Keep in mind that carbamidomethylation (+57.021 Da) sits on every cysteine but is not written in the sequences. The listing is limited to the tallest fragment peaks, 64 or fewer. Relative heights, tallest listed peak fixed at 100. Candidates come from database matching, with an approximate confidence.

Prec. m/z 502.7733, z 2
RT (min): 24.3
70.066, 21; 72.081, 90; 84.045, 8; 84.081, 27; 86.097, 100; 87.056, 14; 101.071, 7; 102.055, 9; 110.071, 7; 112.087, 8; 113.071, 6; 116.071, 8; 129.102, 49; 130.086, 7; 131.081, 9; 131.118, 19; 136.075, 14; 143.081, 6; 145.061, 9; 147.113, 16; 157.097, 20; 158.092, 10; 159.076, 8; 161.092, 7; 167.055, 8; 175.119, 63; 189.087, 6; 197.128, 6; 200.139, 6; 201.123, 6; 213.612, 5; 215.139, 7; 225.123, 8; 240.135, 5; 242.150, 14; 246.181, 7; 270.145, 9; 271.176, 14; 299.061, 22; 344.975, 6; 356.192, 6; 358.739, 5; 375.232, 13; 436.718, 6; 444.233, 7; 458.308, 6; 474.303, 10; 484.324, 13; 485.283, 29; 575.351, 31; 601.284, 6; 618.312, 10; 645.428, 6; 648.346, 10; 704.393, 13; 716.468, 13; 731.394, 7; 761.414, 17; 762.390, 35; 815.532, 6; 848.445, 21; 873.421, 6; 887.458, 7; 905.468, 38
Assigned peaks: Imm-V at 72.081; y1 at 175.119; a2 at 129.102; y9 at 905.468; y5 at 575.351; y8 at 848.445; b2 at 157.097; y7 at 761.414; y3 at 375.232; y6 at 704.393; y4 at 474.303; y1-NH3 at 158.092; Imm-E at 102.055; Imm-E-H2O at 84.045; Imm-R-NH3 at 112.087; y9-H2O at 887.458; y9-H2O 2+ at 444.233
Putative peptide: VGSGETVTVR - very strong, 99%
Modified residues: none | Calculated monoisotopic mass: 1003.5298 Da | Mass error: +2.2 ppm | Protein: Golgi resident protein GCP60 (DPMN_088531, A0A9D4KU88) | Taxon: Dreissena polymorpha | Neutral mass: 1003.532 Da | Stretches of unproven order: T8-V9

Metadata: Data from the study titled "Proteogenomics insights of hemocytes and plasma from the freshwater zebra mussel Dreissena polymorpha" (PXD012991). The biological source of the sample is Dreissena polymorpha. Proteolytic enzyme: trypsin. The peptides were measured on Q Exactive.